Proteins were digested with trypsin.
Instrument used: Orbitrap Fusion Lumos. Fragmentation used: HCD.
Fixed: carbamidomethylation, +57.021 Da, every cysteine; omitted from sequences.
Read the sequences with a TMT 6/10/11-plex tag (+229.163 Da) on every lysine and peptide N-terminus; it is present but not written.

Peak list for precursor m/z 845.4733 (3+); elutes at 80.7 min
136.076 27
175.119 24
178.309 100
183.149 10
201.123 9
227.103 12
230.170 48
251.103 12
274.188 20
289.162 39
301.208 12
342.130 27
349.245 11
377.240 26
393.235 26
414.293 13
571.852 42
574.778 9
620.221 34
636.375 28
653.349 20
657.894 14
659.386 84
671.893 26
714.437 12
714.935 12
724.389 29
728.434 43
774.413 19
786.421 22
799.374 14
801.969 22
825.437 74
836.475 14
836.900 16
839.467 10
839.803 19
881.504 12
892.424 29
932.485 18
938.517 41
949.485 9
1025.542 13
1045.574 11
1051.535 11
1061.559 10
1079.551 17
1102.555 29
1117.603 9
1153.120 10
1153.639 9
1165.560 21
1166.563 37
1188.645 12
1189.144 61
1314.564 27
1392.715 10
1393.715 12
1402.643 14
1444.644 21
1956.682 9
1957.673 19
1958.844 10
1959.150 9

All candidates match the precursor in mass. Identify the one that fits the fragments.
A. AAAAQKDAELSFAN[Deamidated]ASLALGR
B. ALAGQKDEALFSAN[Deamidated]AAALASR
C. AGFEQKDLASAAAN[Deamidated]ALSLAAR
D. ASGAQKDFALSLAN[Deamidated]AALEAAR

Answer: B

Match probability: 0.99
Peak identities:
659.386	y7
230.170	whole tag
728.434	b10++
571.852	b7++
938.517	b14++
636.375	b8++
671.893	b9++
175.119	y1
801.969	b11++
774.413	y8
839.803	p-NH3+++
932.485	y10
1079.551	y11
836.475	b12-H2O++
1025.542	y18++
414.293	b2
1393.715	y14 13C
301.208	b1
839.467	p-H2O+++
1392.715	y14
1117.603	y20++